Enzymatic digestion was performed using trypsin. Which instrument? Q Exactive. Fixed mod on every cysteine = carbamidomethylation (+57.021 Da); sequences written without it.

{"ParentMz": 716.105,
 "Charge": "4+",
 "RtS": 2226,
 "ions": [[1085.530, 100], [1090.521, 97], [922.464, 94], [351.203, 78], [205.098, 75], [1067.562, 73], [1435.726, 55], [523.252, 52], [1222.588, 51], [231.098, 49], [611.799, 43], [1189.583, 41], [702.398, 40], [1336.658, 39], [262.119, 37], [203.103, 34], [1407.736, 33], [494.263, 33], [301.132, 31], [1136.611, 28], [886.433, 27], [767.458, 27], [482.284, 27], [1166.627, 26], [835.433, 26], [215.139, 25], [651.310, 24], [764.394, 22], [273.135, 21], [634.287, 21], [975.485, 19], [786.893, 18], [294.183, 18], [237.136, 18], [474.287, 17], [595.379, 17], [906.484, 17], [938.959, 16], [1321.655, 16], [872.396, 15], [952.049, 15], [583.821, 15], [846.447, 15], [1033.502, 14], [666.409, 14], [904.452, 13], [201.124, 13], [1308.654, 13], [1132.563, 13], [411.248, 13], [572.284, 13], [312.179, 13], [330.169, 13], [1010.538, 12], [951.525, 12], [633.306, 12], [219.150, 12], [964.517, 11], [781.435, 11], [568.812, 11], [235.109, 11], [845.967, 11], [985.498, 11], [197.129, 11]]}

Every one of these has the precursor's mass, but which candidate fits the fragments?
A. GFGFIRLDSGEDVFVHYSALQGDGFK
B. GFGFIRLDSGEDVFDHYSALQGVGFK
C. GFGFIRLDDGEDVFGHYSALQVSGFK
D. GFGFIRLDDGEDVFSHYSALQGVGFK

The answer is GFGFIRLDSGEDVFVHYSALQGDGFK, option A. Matched b and y ions by option: 15 for A, 7 for B, 6 for C and 6 for D.

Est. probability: 0.99
What each peak is: y2 = 294.183; y3 = 351.203; y5 = 523.252; y6 = 651.310; y7 = 764.394; y8 = 835.433; y9 = 922.464; y10 = 1085.530; y11 = 1222.588; y11^2 = 611.799; y12 = 1321.655; y24^3 = 886.433; b2 = 205.098; b3 = 262.119; b8 = 906.484; y6-H2O = 633.306; y6-NH3 = 634.287; y9-H2O = 904.452; b22-H2O^2 = 1189.583; internal VH = 237.136; internal HY-CO = 273.135; internal HY = 301.132; internal GFIR = 474.287